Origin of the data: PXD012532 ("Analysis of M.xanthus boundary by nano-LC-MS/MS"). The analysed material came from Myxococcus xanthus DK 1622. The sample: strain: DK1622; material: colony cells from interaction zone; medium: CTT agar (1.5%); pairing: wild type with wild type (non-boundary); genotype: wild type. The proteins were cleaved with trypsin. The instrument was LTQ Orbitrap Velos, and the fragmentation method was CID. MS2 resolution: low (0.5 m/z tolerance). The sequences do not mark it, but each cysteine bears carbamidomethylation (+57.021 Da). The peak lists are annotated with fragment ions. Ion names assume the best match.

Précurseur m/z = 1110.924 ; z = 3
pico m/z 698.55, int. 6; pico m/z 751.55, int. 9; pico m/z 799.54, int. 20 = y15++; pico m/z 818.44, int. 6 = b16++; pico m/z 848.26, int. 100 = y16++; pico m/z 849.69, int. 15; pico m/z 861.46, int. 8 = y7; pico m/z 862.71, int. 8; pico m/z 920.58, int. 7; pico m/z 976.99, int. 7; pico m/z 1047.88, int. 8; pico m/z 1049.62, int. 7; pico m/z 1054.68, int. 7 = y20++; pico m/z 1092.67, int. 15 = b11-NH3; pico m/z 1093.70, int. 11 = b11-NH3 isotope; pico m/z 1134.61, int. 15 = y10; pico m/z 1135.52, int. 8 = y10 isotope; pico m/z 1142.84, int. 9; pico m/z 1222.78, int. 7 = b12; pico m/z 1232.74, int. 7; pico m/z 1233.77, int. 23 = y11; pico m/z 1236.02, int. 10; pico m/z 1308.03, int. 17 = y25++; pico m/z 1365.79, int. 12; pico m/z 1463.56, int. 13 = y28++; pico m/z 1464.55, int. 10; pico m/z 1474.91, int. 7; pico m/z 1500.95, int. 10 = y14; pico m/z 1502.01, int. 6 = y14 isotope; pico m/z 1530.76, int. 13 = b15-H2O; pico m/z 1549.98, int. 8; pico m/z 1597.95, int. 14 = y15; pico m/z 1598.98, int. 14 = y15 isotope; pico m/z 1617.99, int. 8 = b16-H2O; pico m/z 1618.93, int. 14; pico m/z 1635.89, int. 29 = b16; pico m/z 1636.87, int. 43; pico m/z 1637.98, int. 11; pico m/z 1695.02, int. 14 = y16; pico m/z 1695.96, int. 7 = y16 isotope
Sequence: TDSTPVDAPKPLPTQSPPPGLVSDAPLYDLLK picked at isotope +1 (confidence 0.75); TDSTPVDAPKPLPTQ[+0.9840]SPPPGLVSDAPLYDLLK (confidence 0.05)
Observed mass: 3329.750 Da (M+1 peak)